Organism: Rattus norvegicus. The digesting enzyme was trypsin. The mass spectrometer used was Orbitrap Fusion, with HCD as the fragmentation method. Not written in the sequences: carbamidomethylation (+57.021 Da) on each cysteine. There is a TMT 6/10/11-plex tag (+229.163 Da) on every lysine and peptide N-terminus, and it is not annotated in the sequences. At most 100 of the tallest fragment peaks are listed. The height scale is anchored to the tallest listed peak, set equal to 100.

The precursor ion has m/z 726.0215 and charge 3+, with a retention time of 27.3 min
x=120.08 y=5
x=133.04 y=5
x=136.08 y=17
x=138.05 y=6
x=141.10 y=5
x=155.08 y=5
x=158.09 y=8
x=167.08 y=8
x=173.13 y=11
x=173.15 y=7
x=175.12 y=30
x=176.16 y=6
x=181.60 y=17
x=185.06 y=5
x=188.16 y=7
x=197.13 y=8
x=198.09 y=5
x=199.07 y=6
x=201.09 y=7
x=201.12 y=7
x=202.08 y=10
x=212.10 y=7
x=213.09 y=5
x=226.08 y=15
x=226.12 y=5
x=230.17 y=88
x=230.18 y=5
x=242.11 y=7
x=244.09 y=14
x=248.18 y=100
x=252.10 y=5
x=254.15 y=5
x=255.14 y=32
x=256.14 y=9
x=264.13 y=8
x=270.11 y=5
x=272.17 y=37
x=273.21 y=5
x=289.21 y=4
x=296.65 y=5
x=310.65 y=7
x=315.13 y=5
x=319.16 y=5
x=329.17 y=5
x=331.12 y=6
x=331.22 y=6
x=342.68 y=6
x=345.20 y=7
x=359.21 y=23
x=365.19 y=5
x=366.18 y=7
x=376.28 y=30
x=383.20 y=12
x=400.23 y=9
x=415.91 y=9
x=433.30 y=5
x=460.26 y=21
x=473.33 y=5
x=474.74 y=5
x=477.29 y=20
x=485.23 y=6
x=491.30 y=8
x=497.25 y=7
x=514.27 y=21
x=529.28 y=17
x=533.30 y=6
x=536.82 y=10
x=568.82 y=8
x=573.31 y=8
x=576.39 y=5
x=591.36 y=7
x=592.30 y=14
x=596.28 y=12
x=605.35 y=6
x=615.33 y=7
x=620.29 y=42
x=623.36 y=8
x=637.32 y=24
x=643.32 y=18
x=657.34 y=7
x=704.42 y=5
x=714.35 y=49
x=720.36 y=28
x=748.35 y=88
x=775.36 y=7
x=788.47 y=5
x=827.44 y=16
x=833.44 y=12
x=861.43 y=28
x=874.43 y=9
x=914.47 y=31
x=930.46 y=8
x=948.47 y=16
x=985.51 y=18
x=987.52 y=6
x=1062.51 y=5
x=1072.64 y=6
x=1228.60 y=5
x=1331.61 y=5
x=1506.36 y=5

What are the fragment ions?
133.04 is immonium C(cam) | 158.09 is y1-NH3 | 173.13 is internal LS-CO | 175.12 is y1 | 201.09 is internal EA | 201.12 is internal LS | 202.08 is internal SN | 226.08 is internal NE-H2O | 226.12 is internal QP | 230.17 is tag ion | 244.09 is internal NE | 255.14 is y2-NH3 | 272.17 is y2 | 315.13 is internal NEA | 331.12 is internal SNE | 331.22 is a1 | 359.21 is b1 | 383.20 is y3-NH3 | 400.23 is y3 | 460.26 is b2 | 497.25 is y4-NH3 | 514.27 is y4 | 592.30 is a3 | 620.29 is b3 | 643.32 is y5 | 714.35 is y6 | 720.36 is a4 | 748.35 is b4 | 827.44 is y7 | 833.44 is a5 | 861.43 is b5 | 914.47 is y8 | 930.46 is b6-H2O | 948.47 is b6 | 985.51 is y9 | 1062.51 is b7 | 1228.60 is y11 | 1331.61 is b10-H2O

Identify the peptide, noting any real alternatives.
ETCQLSNEASIAENQPR (prob. 99%)

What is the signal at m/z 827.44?
m/z 827.44 is labelled y7, which refers to the last 7 residues (IAENQPR), charge 1+.

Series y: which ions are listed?
y1, y2, y3, y4, y5, y6, y7, y8, y9 and y11.